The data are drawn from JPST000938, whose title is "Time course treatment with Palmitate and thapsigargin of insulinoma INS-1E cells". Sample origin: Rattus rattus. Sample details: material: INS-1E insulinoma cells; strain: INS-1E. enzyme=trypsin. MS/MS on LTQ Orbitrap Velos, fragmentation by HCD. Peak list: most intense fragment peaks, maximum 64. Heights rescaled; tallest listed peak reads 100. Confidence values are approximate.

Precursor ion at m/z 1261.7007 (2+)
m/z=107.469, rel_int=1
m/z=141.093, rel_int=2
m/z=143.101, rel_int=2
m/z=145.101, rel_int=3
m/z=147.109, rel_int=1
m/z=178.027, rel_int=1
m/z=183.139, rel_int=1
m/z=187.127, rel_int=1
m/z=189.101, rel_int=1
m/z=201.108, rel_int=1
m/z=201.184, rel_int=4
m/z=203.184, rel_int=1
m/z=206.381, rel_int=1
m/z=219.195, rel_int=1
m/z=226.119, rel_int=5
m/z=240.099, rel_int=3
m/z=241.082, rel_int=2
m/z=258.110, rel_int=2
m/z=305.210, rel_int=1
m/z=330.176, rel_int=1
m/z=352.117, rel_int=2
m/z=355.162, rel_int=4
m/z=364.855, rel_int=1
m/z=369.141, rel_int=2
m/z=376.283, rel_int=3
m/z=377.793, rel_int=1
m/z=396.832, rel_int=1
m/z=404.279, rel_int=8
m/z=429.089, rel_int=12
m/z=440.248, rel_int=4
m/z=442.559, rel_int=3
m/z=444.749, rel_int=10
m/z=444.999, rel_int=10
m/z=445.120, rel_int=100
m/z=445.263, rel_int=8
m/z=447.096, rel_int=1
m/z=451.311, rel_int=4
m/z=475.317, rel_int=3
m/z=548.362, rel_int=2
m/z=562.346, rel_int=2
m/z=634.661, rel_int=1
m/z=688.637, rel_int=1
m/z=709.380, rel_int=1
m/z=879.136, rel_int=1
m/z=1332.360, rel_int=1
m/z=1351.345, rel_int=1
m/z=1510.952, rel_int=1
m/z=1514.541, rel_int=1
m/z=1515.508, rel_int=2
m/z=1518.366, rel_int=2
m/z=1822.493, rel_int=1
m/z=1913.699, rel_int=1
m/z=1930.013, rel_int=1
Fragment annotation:
- y1 +K[iTRAQ8plex], 451.31
- y2 +P, 548.36
- b1 +[iTRAQ8plex]-V, 404.28
- b2 +A, 475.32
- b3 +S, 562.35
- b4 +M[Oxidation], 709.38
- a1, 376.28
- intact tag, 305.21
Plausible peptides:
1. [iTRAQ8plex]-VASM[Oxidation]PQEEQELVVTIPK[iTRAQ8plex], probability 90%
Elemental formula: C97[13C]14H188N26[15N]2O35S; Theoretical neutral mass: 2521.3923 Da; Mass error: -2.2 ppm; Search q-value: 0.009; Observed mass: 2521.387 Da; Residues whose order the peaks leave open: P5-I15